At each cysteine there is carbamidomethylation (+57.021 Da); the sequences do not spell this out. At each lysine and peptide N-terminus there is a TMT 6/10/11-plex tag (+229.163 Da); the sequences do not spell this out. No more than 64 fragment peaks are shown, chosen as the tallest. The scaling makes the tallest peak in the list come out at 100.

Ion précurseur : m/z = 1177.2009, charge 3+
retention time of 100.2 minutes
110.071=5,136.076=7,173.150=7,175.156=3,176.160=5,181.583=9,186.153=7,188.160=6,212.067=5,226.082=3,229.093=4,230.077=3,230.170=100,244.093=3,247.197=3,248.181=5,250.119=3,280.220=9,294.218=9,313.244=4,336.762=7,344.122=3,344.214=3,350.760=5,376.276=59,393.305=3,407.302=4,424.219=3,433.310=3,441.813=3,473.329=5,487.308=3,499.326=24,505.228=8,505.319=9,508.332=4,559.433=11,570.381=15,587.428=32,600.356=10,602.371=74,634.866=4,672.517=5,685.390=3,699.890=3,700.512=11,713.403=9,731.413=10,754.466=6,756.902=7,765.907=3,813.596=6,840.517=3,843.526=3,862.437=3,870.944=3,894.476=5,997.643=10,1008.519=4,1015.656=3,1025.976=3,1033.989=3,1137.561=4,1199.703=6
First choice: KILS(ph)DSDS(ph)EDNNNNDIENYEPEK (confidence 75%); or KILSDS(ph)DS(ph)EDNNNNDIENYEPEK (confidence 20%)
From protein: histone deacetylase (PF3D7_1472200, A0A144A4T0)
Organism: Plasmodium falciparum
Ions assigned, assuming the first: 230.170 = whole tag; 602.371 = y(3); 376.276 = y(1); 587.428 = b(1); 499.326 = b(5)-H3PO4^2+; 559.433 = a(1); 700.512 = b(2); 600.356 = b(7)-H3PO4^2+; 731.413 = y(4); 997.643 = b(5)-H3PO4; 505.319 = y(2); 294.218 = b(1)^2+; 713.403 = y(4)-H2O; 136.076 = Imm-Y; 813.596 = b(3); 1199.703 = b(7)-H3PO4; 672.517 = a(2); 894.476 = y(5); 350.760 = b(2)^2+; 407.302 = b(3)^2+; 1008.519 = y(6); 1137.561 = y(7); 229.093 = int(NN); 441.813 = b(4)-H3PO4^2+; 230.077 = int(DN); 344.122 = int(DNN); 244.093 = int(EN); 226.082 = int(EN-H2O); 487.308 = y(2)-H2O

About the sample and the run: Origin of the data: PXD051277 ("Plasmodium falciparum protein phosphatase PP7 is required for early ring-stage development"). Sample organism: Plasmodium falciparum 3D7. The sample: strain: 3D7 DiCre PP7-HA:loxP; material: schizonts (saponin-lysed parasite pellet); medium: RPMI 1640 with Albumax II in human erythrocytes; extract: SMOAC phosphopeptide enrichment, basic reversed-phase fractionation; tmt channels: vehicle (DMSO) vs rapamycin-induced PP7 disruption, 5 each; fraction: fraction 4. Enzymatic digestion was performed using trypsin. Spectra were acquired by HCD fragmentation; the instrument was Orbitrap Eclipse.